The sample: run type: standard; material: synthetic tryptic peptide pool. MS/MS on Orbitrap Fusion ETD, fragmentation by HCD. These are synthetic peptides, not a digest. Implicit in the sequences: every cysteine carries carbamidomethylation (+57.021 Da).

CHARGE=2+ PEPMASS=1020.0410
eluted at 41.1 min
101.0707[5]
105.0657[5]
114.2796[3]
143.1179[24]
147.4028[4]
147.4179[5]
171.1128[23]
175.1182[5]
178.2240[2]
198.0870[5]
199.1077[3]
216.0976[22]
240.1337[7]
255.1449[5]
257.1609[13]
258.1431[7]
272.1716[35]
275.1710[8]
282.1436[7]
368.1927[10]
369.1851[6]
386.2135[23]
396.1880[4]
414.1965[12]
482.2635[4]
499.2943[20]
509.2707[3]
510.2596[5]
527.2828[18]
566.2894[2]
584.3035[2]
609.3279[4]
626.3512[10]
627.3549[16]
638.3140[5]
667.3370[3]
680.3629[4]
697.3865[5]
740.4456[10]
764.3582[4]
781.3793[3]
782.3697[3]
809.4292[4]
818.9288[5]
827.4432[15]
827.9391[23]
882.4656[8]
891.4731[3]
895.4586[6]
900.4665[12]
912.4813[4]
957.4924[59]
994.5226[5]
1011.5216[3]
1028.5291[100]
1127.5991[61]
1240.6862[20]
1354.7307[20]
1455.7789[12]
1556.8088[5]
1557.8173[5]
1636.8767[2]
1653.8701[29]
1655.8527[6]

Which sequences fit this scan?
GLSQPTTNLVAGCLQLNPR
Reliability: firm, 99%

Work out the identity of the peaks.
175.12 [y1 +R]; 272.17 [y2 +P]; 499.29 [y4 +LN]; 627.35 [y5 +Q]; 740.45 [y6 +L]; 900.47 [y7 +C]; 957.49 [y8 +G]; 1028.53 [y9 +A]; 1127.60 [y10 +V]; 1240.69 [y11 +L]; 1354.73 [y12 +N]; 1455.78 [y13 +T]; 1556.81 [y14 +T]; 827.44 [y15 2+ +P]; 891.47 [y16 2+ +Q]; 171.11 [b2 +GL]; 258.14 [b3 +S]; 584.30 [b6 +QPT]; 912.48 [b9 +TNL]; 1653.87 [b16]; 255.14 [y2-NH3]; 482.26 [y4-NH3]; 818.93 [y15-NH3 2+]; 882.47 [y16-H2O 2+]; 240.13 [b3-H2O]; 368.19 [b4-H2O]; 369.19 [b4-NH3]; 566.29 [b6-H2O]; 667.34 [b7-H2O]; 781.38 [b8-H2O]; 782.37 [b8-NH3]; 895.46 [b9-NH3]; 994.52 [b10-NH3]; 143.12 [a2]; 198.09 [int SQ-H2O]; 199.11 [int PT]; 216.10 [int SQ]; 414.20 [int SQPT]; 527.28 [int PTTNL]; 626.35 [int PTTNLV]; 101.07 [immonium Q]; 827.94 [y15 2+ isotope]; 1557.82 [y14 isotope]

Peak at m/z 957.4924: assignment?
m/z 957.4924 is y8: the last 8 residues (GCLQLNPR), charge 1+.

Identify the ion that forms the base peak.
Ion: y9. m/z: 1028.5291. Corresponds to the last 9 residues (AGCLQLNPR), charge 1+.

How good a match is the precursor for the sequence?
Theory gives m/z 1020.0388; the error is then +2.2 ppm.